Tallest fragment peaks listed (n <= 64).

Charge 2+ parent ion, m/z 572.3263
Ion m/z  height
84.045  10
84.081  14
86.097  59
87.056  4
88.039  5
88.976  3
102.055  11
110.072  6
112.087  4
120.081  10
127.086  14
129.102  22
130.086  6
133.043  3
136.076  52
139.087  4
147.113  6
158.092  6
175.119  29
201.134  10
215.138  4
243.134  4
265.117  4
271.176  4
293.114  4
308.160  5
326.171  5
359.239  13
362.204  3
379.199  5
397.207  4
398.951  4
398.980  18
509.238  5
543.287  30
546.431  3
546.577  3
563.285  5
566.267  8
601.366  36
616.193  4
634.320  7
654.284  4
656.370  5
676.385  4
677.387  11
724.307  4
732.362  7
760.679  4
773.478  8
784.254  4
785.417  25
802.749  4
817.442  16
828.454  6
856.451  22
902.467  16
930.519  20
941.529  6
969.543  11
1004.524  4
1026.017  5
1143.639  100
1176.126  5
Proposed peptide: [Carbamidomethyl]-RLTDLEALR
Conf.: medium
Neutral mass: 1142.638 Da
What each peak is:
84.05	E-H2O immonium
86.10	L/I immonium
88.04	D immonium
102.06	E immonium
112.09	R-NH3 immonium
158.09	y1-NH3+
175.12	y1+
271.18	y2-NH3+
359.24	y3+
543.29	b4+
601.37	y5+
656.37	b5+
785.42	b6+
817.44	y7+
828.45	a7+
856.45	b7+
930.52	y8+
969.54	b8+
1143.64	precursor+

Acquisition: Sample from Schistosoma mansoni. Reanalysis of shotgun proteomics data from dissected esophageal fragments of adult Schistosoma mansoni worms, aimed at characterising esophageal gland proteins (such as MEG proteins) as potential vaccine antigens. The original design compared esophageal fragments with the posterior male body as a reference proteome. The sample: material: esophageal fragment of adult worm; time: adult, 45 days after mouse infection. The peptides result from digestion with trypsin. Source instrument: Q Exactive HF.